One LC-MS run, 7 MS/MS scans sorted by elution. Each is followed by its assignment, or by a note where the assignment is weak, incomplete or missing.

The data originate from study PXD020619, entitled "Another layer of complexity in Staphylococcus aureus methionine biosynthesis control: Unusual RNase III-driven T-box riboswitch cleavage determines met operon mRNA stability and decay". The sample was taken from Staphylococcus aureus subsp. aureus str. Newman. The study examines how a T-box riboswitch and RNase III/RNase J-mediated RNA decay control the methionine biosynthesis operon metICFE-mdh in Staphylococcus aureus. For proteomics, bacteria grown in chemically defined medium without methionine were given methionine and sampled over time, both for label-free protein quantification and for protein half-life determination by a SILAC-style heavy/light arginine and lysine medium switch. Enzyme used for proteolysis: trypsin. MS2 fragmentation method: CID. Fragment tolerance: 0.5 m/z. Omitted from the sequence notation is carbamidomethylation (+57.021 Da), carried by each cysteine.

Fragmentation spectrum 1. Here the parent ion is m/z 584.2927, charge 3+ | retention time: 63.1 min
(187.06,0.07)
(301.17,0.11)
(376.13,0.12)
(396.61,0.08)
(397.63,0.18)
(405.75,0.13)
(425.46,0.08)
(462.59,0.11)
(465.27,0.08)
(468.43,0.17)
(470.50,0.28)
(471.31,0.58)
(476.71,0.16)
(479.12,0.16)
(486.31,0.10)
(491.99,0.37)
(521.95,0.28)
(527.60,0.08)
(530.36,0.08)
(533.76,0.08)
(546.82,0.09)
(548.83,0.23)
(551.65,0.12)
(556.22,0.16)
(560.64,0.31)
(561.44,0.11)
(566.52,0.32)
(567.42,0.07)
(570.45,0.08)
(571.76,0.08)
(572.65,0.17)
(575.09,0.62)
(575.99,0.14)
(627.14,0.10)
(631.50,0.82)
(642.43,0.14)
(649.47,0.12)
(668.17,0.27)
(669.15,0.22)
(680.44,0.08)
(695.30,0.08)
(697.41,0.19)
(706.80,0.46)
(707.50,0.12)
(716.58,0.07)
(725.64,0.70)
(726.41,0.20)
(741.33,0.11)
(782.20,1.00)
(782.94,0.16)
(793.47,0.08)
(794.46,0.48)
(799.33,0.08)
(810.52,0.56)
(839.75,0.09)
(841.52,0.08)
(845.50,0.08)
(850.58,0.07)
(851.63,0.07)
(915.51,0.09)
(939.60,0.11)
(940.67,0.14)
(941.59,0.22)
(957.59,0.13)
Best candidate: TK[+8.0142]EADSGIFYYQNAK[+8.0142] (99%)
Fragment assignments: {"405.75": "b8++", "468.43": "y4+", "470.50": "b9-H2O++", "471.31": "y7++", "560.64": "b10++", "631.50": "y5+", "642.43": "b11++", "680.44": "b7-NH3+", "697.41": "b7+", "706.80": "b12++", "793.47": "b8-NH3+", "794.46": "y6+", "810.52": "b8+", "939.60": "b9-H2O+", "941.59": "y7+", "957.59": "b9+"}

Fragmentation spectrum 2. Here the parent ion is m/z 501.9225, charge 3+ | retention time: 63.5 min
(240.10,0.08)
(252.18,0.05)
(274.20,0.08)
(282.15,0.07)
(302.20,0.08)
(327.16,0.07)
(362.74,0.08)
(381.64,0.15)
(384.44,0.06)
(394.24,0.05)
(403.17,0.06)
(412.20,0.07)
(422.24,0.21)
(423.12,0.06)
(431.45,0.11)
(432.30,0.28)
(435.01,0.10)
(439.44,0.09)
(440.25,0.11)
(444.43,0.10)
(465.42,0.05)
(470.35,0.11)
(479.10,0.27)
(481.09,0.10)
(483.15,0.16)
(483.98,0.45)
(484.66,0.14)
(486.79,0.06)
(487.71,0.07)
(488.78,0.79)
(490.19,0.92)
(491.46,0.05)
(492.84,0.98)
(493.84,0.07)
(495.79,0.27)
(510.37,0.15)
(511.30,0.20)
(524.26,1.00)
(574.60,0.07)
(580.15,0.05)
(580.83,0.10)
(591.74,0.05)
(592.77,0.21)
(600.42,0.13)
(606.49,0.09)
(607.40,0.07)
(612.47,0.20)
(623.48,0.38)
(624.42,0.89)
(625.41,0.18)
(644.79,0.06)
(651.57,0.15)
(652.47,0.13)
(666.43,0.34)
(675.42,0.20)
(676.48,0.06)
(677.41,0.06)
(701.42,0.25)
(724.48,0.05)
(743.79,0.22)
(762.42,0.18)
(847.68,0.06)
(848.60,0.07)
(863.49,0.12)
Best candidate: QQSLAITHCYFK[+8.0142] (99%)
Fragment assignments: {"240.10": "b2-NH3+", "302.20": "y2+", "327.16": "b3-NH3+", "381.64": "y5++ or y9-H2O+++", "432.30": "y6++", "440.25": "b8++ or b4-NH3+", "465.42": "y3+", "488.78": "y7++", "511.30": "b5-NH3+ or b9-H2O++", "524.26": "y8++", "580.83": "y9++", "624.42": "y10++", "666.43": "b11-H2O++", "675.42": "b11++", "724.48": "b7-H2O+", "762.42": "y5+", "863.49": "y6+"}

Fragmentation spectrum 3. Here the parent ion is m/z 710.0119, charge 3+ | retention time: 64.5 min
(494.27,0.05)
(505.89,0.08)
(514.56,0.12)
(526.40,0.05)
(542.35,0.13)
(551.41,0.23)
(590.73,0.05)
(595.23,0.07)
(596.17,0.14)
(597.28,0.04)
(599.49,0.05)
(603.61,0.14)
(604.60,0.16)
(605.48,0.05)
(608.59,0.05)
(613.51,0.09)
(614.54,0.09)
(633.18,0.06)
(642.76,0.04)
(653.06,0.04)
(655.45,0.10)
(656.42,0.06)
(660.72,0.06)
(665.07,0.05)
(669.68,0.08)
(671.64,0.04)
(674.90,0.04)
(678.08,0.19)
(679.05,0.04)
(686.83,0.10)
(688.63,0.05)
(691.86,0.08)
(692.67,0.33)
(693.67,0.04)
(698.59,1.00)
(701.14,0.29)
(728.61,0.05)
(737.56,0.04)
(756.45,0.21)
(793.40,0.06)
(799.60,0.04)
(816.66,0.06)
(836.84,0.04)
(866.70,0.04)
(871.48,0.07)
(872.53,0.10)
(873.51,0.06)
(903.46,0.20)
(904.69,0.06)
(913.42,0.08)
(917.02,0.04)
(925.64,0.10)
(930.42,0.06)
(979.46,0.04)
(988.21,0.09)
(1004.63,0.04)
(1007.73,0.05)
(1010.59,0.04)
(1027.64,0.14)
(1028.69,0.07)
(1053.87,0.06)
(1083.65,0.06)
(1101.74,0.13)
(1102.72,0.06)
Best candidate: IGVHASSFNNPTFTEEQNK[+8.0142] (99%)
Fragment assignments: {"514.56": "b10++", "526.40": "y4+", "542.35": "y9-H2O++", "551.41": "y9++", "604.60": "b12-H2O++", "608.59": "y10++", "613.51": "b12++", "655.45": "y5+", "678.08": "b13-H2O++", "686.83": "b13++", "756.45": "y6+", "799.60": "b8+", "903.46": "y7+", "913.42": "b9+", "1004.63": "y8+", "1027.64": "b10+", "1028.69": "b10+ 13C", "1101.74": "y9+", "1102.72": "y9+ 13C"}

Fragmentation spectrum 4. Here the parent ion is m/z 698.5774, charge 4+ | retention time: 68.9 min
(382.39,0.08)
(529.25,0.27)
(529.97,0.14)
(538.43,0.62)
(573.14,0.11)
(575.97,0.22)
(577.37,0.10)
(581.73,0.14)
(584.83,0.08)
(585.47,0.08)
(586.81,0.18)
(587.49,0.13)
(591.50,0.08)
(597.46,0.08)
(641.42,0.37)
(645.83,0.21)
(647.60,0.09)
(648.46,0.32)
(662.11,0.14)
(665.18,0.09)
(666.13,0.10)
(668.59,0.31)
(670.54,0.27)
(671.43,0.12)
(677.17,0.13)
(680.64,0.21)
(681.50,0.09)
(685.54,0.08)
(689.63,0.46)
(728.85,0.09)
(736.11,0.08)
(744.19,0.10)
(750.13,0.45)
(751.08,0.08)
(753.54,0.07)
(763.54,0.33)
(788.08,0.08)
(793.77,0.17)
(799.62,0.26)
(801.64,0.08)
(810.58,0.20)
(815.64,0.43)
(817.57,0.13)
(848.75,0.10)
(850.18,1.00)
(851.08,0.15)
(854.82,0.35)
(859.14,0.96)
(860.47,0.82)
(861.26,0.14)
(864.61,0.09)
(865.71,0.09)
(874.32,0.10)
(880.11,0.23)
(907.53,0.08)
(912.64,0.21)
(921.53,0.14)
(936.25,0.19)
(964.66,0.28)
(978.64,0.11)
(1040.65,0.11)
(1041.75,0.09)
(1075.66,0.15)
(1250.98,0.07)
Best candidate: LVEAHDIEHQYYMSPGGTDGGEIHK[+8.0142] (99%)
Fragment assignments: {"538.43": "y11++", "581.73": "y12++", "586.81": "b10++", "591.50": "y5+", "647.60": "y13++", "648.46": "y6+", "665.18": "b6+", "668.59": "b11++", "677.17": "b18+++", "728.85": "y14++", "750.13": "b12++", "753.54": "b21+++", "763.54": "y7+", "801.64": "y15-H2O++", "810.58": "y15++", "815.64": "b13++", "817.57": "y22+++", "850.18": "b14-H2O++", "859.14": "b14++", "860.47": "y23+++", "864.61": "y8+", "874.32": "y16++", "921.53": "y9+", "936.25": "b16++", "964.66": "b17++", "978.64": "y10+", "1075.66": "y11+", "1250.98": "b23++"}

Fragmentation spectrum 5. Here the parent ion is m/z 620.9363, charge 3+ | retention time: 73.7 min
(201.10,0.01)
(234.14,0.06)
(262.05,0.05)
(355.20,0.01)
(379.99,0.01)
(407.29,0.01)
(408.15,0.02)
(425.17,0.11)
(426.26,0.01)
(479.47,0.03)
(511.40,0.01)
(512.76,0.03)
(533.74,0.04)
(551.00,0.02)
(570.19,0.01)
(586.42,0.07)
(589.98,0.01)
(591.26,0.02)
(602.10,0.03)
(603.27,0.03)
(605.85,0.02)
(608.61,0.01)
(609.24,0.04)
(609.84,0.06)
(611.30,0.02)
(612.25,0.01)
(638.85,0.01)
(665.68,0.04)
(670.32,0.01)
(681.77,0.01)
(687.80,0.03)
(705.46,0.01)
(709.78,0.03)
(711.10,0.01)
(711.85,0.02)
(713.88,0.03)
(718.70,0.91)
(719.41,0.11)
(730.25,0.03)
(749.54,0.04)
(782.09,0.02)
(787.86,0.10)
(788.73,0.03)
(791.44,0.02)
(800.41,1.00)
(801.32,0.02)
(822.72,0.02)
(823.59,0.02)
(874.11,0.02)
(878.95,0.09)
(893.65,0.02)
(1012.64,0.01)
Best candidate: NFYPAEDYHQDYYK[+8.0142] (90%)
Fragment assignments: {"234.14": "a2+", "262.05": "b2+", "408.15": "b3-NH3+", "425.17": "b3+", "426.26": "b3+ 13C", "512.76": "y7++", "709.78": "y11-H2O++", "718.70": "y11++", "791.44": "y12-H2O++", "800.41": "y12++"}

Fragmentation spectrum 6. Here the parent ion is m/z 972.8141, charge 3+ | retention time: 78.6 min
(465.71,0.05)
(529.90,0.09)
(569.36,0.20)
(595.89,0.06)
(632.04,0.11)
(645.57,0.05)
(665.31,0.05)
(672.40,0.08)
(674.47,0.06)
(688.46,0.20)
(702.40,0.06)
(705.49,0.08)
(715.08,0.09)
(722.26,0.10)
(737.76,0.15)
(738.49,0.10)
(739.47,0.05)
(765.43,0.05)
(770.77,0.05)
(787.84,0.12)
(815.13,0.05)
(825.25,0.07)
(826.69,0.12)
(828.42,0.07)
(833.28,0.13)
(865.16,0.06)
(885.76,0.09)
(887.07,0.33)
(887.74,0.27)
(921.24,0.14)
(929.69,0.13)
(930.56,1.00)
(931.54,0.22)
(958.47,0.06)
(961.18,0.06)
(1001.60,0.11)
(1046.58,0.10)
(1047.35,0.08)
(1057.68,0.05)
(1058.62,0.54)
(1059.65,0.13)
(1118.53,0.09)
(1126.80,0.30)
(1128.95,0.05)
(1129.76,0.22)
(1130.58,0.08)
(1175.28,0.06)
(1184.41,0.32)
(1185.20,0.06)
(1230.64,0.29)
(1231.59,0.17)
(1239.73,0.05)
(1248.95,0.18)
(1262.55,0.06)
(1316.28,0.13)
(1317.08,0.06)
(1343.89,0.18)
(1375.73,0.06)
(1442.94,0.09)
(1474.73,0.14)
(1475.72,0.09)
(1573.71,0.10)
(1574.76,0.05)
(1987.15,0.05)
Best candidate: AGEYEDCK[+8.0142]DADLVVITAGAPQK[+8.0142]PGETR[+10.0083] (99%)
Fragment assignments: {"465.71": "y8++", "529.90": "y10++ or b9-H2O++", "569.36": "y5+", "632.04": "b11++", "665.31": "b6+", "672.40": "y13++", "688.46": "b12++ or y6-NH3+", "705.49": "y6+", "722.26": "y14++", "737.76": "b13++", "787.84": "b14++", "825.25": "b7+", "828.42": "y16++", "885.76": "y17++", "887.07": "y24+++", "921.24": "y18++ or b17-H2O++", "930.56": "y8+", "931.54": "y8+ 13C", "958.47": "b18++", "1001.60": "y9+", "1046.58": "y20++", "1058.62": "y10+", "1059.65": "y10+ 13C", "1126.80": "y21++", "1129.76": "y11+", "1130.58": "y11+ 13C", "1184.41": "y22++", "1230.64": "y12+", "1231.59": "y12+ 13C", "1239.73": "y23-H2O++", "1248.95": "y23++", "1262.55": "b11+", "1316.28": "b25++", "1343.89": "y13+", "1375.73": "b12+", "1442.94": "y14+", "1474.73": "b13+", "1475.72": "b13+ 13C", "1573.71": "b14+", "1574.76": "b14+ 13C", "1987.15": "b19+"}

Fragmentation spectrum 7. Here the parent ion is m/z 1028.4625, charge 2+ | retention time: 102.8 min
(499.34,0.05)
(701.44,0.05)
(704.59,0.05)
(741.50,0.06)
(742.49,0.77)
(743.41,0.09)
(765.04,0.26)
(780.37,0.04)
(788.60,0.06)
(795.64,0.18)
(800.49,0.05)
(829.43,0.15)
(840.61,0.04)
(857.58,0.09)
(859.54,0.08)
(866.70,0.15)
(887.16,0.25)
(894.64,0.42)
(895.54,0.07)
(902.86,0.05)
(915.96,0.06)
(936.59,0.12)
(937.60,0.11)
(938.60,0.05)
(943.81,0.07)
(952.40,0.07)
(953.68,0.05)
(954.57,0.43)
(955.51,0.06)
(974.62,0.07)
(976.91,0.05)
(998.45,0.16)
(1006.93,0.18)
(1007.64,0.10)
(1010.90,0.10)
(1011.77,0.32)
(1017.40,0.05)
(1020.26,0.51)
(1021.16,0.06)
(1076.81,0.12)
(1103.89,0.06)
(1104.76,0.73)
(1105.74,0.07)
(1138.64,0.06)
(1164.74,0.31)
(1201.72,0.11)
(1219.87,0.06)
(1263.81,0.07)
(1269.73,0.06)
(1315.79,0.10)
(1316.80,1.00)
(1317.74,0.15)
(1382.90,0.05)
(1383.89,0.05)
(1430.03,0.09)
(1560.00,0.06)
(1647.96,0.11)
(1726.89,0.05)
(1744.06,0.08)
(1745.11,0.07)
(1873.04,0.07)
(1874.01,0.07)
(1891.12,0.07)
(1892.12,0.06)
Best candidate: no peptide assigned